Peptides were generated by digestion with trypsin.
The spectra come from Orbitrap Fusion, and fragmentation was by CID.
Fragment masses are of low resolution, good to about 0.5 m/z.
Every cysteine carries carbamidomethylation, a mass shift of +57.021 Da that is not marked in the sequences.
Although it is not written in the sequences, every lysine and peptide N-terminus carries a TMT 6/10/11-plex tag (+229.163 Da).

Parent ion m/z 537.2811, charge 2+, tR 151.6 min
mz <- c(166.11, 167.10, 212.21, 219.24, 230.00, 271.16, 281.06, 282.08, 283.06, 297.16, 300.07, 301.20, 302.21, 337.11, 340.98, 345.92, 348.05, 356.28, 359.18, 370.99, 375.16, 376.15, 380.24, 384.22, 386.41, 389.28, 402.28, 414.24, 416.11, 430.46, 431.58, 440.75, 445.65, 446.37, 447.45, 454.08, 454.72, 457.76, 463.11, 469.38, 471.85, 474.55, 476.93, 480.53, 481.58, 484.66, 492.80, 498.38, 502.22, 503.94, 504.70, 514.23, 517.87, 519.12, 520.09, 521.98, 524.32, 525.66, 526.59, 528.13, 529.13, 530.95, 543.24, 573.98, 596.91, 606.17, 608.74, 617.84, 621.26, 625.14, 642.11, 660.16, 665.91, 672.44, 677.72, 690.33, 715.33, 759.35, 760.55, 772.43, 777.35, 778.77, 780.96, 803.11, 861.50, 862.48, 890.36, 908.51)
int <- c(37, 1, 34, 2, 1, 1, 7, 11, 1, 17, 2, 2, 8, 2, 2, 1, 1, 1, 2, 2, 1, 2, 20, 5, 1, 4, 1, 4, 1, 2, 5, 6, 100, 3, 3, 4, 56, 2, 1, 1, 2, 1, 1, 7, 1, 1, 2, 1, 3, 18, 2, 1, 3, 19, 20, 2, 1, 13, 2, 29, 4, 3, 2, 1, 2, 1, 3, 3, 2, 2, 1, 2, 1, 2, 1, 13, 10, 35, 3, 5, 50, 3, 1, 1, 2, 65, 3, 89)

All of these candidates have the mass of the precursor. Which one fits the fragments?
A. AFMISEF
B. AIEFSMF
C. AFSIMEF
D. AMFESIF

Choice B (AIEFSMF). Per candidate, the matched b and y ions number 3 for A, 11 for B, 3 for C and 4 for D.

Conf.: 0.99
Annotation: 166.11 y1; 297.16 y2; 384.22 y3; 414.24 b2; 528.13 precursor-H2O++; 672.44 b4-H2O; 690.33 b4; 777.35 b5; 908.51 b6